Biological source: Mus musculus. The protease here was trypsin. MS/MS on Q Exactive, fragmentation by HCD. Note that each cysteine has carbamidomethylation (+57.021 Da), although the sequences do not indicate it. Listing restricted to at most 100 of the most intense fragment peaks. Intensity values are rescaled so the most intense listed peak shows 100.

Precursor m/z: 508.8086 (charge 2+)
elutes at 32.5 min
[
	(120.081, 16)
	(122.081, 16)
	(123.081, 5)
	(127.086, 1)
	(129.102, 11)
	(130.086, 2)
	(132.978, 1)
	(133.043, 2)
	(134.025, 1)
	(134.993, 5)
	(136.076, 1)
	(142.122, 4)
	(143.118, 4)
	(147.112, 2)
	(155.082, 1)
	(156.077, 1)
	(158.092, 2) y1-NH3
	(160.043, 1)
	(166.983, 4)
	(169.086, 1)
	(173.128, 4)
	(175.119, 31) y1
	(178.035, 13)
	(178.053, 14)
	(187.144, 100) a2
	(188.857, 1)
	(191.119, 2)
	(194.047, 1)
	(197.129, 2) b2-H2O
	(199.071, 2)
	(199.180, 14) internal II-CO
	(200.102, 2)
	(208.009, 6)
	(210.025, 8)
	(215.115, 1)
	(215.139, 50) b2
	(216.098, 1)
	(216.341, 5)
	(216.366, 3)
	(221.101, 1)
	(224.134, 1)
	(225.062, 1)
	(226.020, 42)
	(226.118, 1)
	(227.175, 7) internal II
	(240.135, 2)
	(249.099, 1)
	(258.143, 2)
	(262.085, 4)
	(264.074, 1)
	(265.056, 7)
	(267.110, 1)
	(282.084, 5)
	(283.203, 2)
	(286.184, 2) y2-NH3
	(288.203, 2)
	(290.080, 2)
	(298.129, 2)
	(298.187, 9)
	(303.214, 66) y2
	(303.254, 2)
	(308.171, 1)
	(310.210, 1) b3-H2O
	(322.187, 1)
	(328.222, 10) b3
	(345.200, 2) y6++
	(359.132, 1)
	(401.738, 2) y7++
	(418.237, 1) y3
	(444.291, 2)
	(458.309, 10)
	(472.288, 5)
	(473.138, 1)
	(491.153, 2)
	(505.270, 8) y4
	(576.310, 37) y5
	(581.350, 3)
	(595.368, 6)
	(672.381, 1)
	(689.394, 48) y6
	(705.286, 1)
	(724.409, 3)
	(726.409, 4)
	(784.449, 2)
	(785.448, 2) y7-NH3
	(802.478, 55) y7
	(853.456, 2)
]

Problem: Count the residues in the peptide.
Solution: Residue count: 9.

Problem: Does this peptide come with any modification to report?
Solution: Modifications to report: none.

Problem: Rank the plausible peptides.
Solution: TIILASDKR - 99%

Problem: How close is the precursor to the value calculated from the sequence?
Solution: Expected m/z 508.8086; deviation +0.1 ppm.

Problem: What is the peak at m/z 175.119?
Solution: Ion: y1. m/z: 175.119. Corresponds to the last residue (R), charge 1+.

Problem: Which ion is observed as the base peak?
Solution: m/z 187.144 is due to a2, that is, the first 2 residues (TI), charge 1+, minus CO.